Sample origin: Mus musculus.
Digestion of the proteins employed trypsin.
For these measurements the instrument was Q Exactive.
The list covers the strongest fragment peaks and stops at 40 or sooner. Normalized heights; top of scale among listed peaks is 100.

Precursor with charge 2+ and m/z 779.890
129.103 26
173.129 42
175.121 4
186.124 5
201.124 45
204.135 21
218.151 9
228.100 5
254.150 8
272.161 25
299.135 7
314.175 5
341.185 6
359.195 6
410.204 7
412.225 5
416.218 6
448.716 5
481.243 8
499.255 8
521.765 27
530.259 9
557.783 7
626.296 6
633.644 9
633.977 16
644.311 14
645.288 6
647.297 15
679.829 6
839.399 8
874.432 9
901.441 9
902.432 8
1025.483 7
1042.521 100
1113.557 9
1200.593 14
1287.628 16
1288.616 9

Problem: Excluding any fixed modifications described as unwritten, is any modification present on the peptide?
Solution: No, there is none to report.

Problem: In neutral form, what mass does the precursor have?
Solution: 1557.765 Da, i.e. (m/z − 1.00728) × 2.

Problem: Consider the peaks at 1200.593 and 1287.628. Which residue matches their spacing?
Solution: The spacing of 87.035 matches serine (S), whose residue mass is 87.032.

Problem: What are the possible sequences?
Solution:
  SLASSAPATKDNPDGK | very high

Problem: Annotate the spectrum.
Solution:
129.103 → y1-H2O
173.129 → a2
186.124 → y2-H2O
201.124 → b2
204.135 → y2
254.150 → b3-H2O
272.161 → b3
341.185 → b4-H2O
359.195 → b4
416.218 → y4
499.255 → b6-H2O
521.765 → y10++
530.259 → y5
644.311 → y13++
645.288 → y6
679.829 → y14++
874.432 → y8
1025.483 → y10-NH3
1042.521 → y10
1113.557 → y11
1200.593 → y12
1287.628 → y13

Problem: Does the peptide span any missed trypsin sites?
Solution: 1: after K10.

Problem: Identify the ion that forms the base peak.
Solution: Ion: y10. m/z: 1042.521. Corresponds to the last 10 residues (PATKDNPDGK), charge 1+.

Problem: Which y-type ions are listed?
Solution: y2, y4, y5, y6, y8, y10, y11, y12, y13 and y14.